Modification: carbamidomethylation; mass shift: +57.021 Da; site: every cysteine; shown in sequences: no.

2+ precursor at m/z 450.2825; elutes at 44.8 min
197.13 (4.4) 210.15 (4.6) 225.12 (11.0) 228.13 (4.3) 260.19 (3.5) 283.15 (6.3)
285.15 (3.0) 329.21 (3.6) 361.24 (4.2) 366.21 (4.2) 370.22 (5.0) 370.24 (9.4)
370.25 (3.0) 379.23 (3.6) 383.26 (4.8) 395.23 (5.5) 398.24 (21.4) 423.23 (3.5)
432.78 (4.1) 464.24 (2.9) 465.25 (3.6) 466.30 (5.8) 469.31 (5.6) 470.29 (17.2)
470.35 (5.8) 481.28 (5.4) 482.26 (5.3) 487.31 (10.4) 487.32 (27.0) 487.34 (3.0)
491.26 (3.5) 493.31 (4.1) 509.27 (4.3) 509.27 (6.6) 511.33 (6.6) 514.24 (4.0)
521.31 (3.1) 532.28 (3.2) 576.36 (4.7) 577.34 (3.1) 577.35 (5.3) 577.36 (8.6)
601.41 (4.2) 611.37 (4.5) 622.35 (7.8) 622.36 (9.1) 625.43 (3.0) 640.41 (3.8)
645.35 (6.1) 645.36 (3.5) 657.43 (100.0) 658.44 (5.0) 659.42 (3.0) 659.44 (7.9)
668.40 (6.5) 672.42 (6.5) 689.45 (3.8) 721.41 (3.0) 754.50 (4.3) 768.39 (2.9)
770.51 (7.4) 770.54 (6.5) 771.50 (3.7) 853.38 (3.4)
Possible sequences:
- ELGLNIIK 95%
Formula: C41H74N10O12 | Calculated monoisotopic mass: 898.5488 Da | Matched intensity: 47% | Bond coverage: 4 of 7 | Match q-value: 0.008 | Protein: S-methyl-5'-thioadenosine phosphorylase (mtnP, A0ABY6HSH6) | Protein positions: 149-156 | Order not shown by the fragments: G3-L4, N5-I6, I7-K8
Marked peaks: 225.12: b2-H2O, 260.19: y2, 395.23: b4-H2O, 398.24: internal-LGLN, 469.31: y4-H2O, 470.29: y4-NH3, 487.32: y4, 509.27: b5-H2O, 622.35: b6-H2O, 640.41: y6-NH3, 657.43: y6, 770.51: y7

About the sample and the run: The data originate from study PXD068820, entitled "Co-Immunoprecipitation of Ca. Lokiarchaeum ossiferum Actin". The origin of the sample is Candidatus Lokiarchaeum ossiferum. The study asks which proteins interact with the archaeal actin homologue (Lokiactin) in the Asgard archaeon Candidatus Lokiarchaeum ossiferum, as part of work on actin-dependent protrusion dynamics and crawling motility. Formaldehyde-crosslinked enrichment cultures were lysed, and Lokiactin complexes were immunoprecipitated with an anti-Lokiactin antibody, with IgG beads as the negative control, in replicate pull-downs. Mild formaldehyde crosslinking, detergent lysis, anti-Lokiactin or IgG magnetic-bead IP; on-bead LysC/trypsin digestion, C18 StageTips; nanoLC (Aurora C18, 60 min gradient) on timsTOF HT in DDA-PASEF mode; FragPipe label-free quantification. Recorded for this sample: material: formaldehyde-crosslinked cell lysate; treatment: anti-Lokiactin antibody pull-down; extract: immunoprecipitation, on-bead digest. Proteolysis: trypsin. The experiment used timsTOF HT as its mass spectrometer.